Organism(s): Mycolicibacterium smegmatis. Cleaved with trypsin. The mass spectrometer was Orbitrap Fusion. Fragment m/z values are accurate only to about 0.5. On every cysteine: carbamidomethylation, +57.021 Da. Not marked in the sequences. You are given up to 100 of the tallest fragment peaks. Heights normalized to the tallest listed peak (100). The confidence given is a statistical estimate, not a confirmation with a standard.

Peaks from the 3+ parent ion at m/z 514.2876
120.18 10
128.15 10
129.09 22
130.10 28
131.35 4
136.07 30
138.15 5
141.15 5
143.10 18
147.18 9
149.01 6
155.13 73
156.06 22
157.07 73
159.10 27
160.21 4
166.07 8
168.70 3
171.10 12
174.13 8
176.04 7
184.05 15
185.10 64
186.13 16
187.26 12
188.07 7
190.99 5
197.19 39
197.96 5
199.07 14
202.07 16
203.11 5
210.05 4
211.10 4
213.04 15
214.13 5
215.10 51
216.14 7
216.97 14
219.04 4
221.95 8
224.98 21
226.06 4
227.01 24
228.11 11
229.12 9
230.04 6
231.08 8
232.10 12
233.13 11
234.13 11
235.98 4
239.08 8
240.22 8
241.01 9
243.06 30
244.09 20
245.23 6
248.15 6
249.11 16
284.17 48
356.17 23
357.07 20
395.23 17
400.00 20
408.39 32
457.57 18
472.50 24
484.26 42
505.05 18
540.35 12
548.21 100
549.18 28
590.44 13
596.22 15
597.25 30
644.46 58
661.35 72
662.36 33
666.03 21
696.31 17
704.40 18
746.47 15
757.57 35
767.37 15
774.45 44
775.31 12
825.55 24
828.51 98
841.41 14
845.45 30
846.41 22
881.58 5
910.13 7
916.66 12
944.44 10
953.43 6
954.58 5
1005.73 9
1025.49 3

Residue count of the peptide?
Its length is 13 residues.

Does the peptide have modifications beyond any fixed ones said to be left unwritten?
The answer is no.

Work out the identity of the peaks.
| m/z | ion |
|---|---|
| 147.18 | y1 +K |
| 284.17 | y2 +H |
| 484.26 | y4 +AE |
| 597.25 | y5 +L |
| 696.31 | y6 +V |
| 767.37 | y7 +A |
| 548.21 | b4 |
| 661.35 | b5 +L |
| 774.45 | b6 +L |
| 845.45 | b7 +A |
| 944.44 | b8 +V |
| 130.10 | y1-NH3 |
| 395.23 | y3-H2O |
| 129.09 | a1 or y1-H2O |
| 120.18 | imm. F |
| 549.18 | b4 iso1 |
| 662.36 | b5 iso1 |
| 775.31 | b6 iso1 |

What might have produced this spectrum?
REFDLLAVLAEHK
Confidence in the match: confident
Other candidates: none close

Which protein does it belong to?
Transcriptional regulatory protein PrrA (prrA, A0R407), residues 166 to 178.

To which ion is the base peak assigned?
Ion: b4. m/z: 548.21. Corresponds to the first 4 residues (REFD), charge 1+.